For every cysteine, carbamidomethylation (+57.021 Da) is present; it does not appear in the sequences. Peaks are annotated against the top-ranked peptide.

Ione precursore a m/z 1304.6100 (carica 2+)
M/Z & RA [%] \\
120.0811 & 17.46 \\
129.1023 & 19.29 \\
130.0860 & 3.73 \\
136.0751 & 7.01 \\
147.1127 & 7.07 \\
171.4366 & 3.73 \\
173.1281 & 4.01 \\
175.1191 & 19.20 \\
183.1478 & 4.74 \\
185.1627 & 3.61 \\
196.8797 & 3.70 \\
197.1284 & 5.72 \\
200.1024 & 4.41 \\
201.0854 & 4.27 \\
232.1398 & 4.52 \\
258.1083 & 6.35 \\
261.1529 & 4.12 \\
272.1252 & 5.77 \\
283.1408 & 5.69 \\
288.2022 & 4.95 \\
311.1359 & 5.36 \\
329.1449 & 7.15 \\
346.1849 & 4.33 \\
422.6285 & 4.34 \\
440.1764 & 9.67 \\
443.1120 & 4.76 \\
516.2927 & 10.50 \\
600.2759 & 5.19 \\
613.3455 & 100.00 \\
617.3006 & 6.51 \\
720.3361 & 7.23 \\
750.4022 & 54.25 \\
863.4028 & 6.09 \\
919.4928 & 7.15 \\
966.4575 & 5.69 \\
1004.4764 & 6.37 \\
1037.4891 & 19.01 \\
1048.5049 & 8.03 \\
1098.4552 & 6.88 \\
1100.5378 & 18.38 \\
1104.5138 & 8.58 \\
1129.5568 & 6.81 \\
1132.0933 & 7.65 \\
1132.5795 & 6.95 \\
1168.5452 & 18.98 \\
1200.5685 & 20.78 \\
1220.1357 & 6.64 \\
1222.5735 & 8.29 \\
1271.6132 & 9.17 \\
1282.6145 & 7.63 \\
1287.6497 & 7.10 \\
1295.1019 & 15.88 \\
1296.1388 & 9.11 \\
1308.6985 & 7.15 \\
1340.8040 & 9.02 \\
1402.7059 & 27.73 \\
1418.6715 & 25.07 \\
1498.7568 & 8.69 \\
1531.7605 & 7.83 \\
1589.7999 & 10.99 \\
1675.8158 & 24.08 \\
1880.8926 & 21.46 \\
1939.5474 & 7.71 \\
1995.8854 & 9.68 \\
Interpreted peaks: 175.1191 = y1; 516.2927 = y4; 613.3455 = y5; 750.4022 = y6; 1129.5568 = y9; 1200.5685 = y10; 1271.6132 = y11; 1418.6715 = y12; 1531.7605 = y13; 1675.8158 = y15; 1004.4764 = y18++; 1104.5138 = y20++; 1168.5452 = y22++; 272.1252 = b3; 329.1449 = b4; 311.1359 = b4-H2O; 1037.4891 = b21-H2O++; 1295.1019 = precursor-H2O++; 200.1024 = internal AQ; 201.0854 = internal AE; 258.1083 = internal AEG; 120.0811 = Imm-F; 136.0751 = Imm-Y
First choice: AAEGAEAQGFSGLFAAYTDHPPPFR with an M+1 precursor (confidence 0.90)
Modified residues: none | Formula: C119H167N31O36 | From protein: Vacuolar protein sorting-associated protein 18 homolog (VPS18, Q9P253) | Residues: 235-259 | Protein's organism: Homo sapiens | Residues whose order the peaks leave open: A1-E3, E6-A7, Q8-F10, S11-G12, Y17-D19, P22-F24

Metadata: The biological material was derived from Homo sapiens. The sample: run type: fraction series; strain: HEK293; material: cells; dose: 250 µg peptide; fraction: 03. The protease here was trypsin. Peptides were fragmented with HCD.